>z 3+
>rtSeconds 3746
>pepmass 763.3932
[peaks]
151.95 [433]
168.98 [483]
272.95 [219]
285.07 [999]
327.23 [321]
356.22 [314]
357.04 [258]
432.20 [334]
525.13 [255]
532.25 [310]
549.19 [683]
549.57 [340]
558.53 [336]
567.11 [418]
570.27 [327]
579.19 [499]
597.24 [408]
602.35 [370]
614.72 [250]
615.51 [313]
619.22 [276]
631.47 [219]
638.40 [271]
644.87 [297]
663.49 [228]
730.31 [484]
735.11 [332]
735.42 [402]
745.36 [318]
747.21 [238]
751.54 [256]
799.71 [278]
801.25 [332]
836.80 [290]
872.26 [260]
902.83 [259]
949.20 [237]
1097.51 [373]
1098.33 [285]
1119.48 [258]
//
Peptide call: ANVAPGAAGTAAPAAPQAAAQPTGEK [tentative, 60%] / something unlisted [tentative, 40%]
Observed mass: 2287.158 Da
Assignments: 730.31: y7, 801.25: y8, 872.26: y9, 1097.51: y11, 549.19: y11^2, 285.07: b3, 356.22: b4, 525.13: b13^2, 644.87: b16^2, 168.98: b2-NH3, 735.42: b18-H2O^2, 1098.33: y11 13C

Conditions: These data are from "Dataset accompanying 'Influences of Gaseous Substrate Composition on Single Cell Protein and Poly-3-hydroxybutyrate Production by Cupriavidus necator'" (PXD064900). The origin of the sample is Cupriavidus necator H16. The protease here was trypsin. Spectra from Orbitrap Fusion Lumos. Fragment tolerance: 0.5 m/z.